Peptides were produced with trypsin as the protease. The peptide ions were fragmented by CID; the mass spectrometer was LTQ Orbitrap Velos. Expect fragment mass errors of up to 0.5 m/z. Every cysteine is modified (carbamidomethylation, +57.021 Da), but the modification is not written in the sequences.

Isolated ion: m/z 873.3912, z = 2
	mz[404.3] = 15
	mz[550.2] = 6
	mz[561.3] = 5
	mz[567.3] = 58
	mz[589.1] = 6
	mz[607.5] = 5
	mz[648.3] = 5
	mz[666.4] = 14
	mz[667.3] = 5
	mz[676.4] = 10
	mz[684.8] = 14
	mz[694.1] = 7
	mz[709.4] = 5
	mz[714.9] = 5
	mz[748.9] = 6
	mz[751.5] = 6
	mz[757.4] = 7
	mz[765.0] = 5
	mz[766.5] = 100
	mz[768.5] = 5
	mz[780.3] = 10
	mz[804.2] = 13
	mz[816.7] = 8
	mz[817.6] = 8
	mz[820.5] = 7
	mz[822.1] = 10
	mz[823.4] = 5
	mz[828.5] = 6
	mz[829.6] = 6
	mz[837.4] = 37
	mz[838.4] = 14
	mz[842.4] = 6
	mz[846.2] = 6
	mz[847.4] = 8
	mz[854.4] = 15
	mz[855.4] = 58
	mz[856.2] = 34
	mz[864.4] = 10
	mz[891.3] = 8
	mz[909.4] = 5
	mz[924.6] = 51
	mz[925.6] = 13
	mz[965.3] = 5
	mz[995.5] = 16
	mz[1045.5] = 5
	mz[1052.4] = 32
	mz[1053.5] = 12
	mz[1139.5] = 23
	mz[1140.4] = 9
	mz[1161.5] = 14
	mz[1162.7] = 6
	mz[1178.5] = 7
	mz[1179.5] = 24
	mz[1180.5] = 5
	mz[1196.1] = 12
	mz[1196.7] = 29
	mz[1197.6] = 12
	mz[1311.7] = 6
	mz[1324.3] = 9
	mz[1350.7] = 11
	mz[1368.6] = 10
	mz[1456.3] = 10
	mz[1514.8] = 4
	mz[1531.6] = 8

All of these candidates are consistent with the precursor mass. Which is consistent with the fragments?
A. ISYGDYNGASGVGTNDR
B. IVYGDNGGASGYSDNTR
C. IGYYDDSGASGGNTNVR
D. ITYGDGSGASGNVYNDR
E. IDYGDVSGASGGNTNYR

D
Series b and y, matched ions: 3 for A, 2 for B, 3 for C, 24 for D and 3 for E.

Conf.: 99%
Fragment annotation:
mz,ion
404.3,y3
567.3,y4
666.4,y5
780.3,y6
837.4,y7
924.6,y8
995.5,y9
1052.4,y10
1139.5,y11
1196.7,y12
1311.7,y13
1368.6,y14
684.8,y14++
1531.6,y15
766.5,y15++
607.5,b6
751.5,b8
909.4,b10
1179.5,b13
648.3,y5-H2O
820.5,y7-NH3
1178.5,y12-H2O
1350.7,y14-H2O
589.1,b6-H2O
676.4,b7-H2O
891.3,b10-H2O
1161.5,b13-H2O
864.4,p-H2O++
667.3,y5 13C
838.4,y7 13C
925.6,y8 13C
1053.5,y10 13C
1140.4,y11 13C
1180.5,b13 13C
1197.6,y12 13C